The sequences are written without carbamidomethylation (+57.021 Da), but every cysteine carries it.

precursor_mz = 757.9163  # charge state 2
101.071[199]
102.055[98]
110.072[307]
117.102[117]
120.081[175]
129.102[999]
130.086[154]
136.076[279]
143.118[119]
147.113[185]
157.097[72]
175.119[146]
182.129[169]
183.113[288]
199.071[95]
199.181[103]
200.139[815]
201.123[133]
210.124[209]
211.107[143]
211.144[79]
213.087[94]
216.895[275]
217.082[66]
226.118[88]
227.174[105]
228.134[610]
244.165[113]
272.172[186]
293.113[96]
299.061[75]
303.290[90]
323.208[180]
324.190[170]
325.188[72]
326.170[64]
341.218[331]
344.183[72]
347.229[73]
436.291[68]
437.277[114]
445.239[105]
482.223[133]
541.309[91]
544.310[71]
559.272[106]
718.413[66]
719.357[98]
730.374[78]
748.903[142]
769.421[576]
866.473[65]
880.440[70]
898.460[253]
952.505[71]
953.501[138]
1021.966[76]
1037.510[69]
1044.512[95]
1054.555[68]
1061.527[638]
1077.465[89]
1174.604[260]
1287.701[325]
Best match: QVLLYEPQVNSPK - confident
Modifications: none | Molecular formula: C69H111N17O21 | Calculated monoisotopic mass: 1513.8140 Da | Bond coverage: 9 of 12 | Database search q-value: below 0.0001 | Protein: Cullin-5 (CUL5, Q93034) | Protein positions: 646-658 | Organism: Homo sapiens | Order taken from the database: Q1-V2, P7-Q8, N10-S11
Annotation:
- 101.071: a1
- 102.055: immonium E
- 129.102: y1-18
- 130.086: y1-17
- 136.076: immonium Y
- 147.113: y1
- 199.181: int LL-28
- 200.139: a2
- 210.124: b2-18
- 211.107: b2-17
- 226.118: int PQ
- 227.174: int LL
- 228.134: b2
- 244.165: y2
- 293.113: int YE
- 323.208: b3-18
- 324.190: b3-17
- 325.188: int PQV
- 341.218: b3
- 436.291: b4-18
- 437.277: b4-17
- 445.239: y4
- 544.310: y5
- 748.903: prec-18^2
- 769.421: y7
- 898.460: y8
- 953.501: b8-18
- 1061.527: y9
- 1174.604: y10
- 1287.701: y11

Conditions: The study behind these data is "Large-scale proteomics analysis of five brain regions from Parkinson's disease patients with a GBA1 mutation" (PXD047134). Origin (species): Homo sapiens. Non-targeted proteomics of post-mortem brain tissue from Parkinson's disease patients with a GBA1 mutation, idiopathic Parkinson's disease patients and matched controls. The study asks how protein levels and pathways differ between these groups across five brain regions. Sample conditions: material: brain tissue; clinical group: control. Protease: trypsin. The fragmentation method was HCD, and the measurements were made on Q Exactive HF.